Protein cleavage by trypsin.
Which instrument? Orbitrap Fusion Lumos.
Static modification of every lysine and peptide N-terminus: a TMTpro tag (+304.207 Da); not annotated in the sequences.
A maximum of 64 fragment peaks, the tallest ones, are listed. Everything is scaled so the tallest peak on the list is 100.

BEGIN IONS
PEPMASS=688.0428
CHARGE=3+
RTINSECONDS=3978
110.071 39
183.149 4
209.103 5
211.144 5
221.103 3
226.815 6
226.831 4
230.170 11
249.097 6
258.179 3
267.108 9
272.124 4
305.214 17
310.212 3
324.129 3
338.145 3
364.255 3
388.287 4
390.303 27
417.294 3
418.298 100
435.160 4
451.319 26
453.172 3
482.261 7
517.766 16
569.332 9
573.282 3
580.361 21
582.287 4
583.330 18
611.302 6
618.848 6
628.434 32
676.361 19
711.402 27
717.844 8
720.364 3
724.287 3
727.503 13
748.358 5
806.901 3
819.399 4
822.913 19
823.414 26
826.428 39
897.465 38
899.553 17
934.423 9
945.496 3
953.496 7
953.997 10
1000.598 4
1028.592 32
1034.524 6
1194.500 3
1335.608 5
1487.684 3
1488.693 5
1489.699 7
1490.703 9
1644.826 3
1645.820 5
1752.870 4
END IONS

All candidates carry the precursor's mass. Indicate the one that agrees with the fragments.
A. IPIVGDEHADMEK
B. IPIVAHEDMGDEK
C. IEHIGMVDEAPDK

Option A, IPIVGDEHADMEK.

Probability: 0.99
Peak assignments:
418.298	b1
110.071	Imm-H
826.428	y4
897.465	y5
1028.592	b7
628.434	b3
711.402	y3
390.303	a1
451.319	y1
823.414	y12²⁺+i
580.361	y2
676.361	b10²⁺
822.913	y12²⁺
583.330	b8²⁺
305.214	whole tag
899.553	b6
517.766	y6²⁺
727.503	b4
267.108	internal EH
717.844	y10²⁺
482.261	internal PIVGD
1034.524	y6
618.848	b9²⁺
249.097	internal EH-H2O
611.302	internal PIVGDE
1335.608	y9
209.103	internal HA
211.144	internal PI
1645.820	y12+i
183.149	internal PI-CO
272.124	internal VGD
582.287	y7²⁺
1000.598	a7
324.129	internal HAD
573.282	y7-H2O²⁺
453.172	internal DEHA
310.212	internal PIV
338.145	internal EHA
1644.826	y12